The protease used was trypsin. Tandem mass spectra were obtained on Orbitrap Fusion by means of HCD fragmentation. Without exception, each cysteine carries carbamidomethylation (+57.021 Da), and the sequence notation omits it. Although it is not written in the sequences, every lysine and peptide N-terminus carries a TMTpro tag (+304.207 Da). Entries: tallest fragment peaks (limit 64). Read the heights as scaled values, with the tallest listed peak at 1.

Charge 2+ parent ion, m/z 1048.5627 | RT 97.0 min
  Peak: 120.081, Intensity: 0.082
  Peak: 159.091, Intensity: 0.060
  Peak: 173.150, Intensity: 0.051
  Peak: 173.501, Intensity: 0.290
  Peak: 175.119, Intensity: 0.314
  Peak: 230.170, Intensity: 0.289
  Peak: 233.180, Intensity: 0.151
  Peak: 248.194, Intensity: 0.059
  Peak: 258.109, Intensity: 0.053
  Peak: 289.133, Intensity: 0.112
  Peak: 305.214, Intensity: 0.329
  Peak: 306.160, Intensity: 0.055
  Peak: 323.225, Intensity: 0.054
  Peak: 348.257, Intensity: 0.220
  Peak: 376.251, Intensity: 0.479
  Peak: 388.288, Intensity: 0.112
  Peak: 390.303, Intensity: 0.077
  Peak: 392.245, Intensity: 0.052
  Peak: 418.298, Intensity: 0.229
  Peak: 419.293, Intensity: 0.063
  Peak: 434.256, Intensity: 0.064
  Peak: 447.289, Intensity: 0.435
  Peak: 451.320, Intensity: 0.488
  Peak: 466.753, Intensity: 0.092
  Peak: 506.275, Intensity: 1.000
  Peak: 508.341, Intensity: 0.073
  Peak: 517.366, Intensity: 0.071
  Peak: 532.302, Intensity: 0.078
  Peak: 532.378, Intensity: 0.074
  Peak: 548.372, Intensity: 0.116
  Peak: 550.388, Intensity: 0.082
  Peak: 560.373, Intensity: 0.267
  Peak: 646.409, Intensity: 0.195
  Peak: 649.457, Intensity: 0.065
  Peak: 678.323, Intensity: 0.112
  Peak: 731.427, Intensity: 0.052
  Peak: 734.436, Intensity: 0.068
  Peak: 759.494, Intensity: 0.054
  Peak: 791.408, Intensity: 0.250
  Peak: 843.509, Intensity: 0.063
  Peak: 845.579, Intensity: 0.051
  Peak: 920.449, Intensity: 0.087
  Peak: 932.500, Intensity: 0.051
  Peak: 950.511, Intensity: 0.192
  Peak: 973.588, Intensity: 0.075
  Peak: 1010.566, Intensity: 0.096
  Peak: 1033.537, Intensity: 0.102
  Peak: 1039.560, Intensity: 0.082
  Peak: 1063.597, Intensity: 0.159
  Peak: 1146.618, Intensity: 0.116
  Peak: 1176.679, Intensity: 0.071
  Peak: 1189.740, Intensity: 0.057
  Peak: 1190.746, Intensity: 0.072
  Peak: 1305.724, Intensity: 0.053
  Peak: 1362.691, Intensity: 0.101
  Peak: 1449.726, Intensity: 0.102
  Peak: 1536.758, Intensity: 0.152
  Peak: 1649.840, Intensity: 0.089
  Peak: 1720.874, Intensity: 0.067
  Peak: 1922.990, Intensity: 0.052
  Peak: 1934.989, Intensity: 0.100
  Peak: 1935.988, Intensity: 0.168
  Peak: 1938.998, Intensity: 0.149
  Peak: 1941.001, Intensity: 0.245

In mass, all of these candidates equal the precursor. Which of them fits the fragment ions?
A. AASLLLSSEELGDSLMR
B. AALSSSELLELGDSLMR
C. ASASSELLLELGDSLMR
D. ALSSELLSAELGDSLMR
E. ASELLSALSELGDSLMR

Answer: B
b and y ions with a match: 13 for A, 21 for B, 14 for C, 10 for D and 10 for E.

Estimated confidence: almost certain
Labelled peaks: [(175.119, "y_1"), (289.133, "y_2-NH3"), (305.214, "intact tag"), (306.160, "y_2"), (348.257, "a_1"), (376.251, "b_1"), (419.293, "a_2"), (447.289, "b_2"), (506.275, "y_4"), (532.378, "a_3"), (560.373, "b_3"), (678.323, "y_6"), (734.436, "b_5"), (791.408, "y_7"), (920.449, "y_8"), (932.500, "b_7-H2O"), (950.511, "b_7"), (1033.537, "y_9"), (1039.560, "precursor-H2O²⁺"), (1063.597, "b_8"), (1146.618, "y_10"), (1176.679, "b_9"), (1305.724, "b_10"), (1362.691, "y_12"), (1449.726, "y_13"), (1536.758, "y_14"), (1649.840, "y_15"), (1720.874, "y_16")]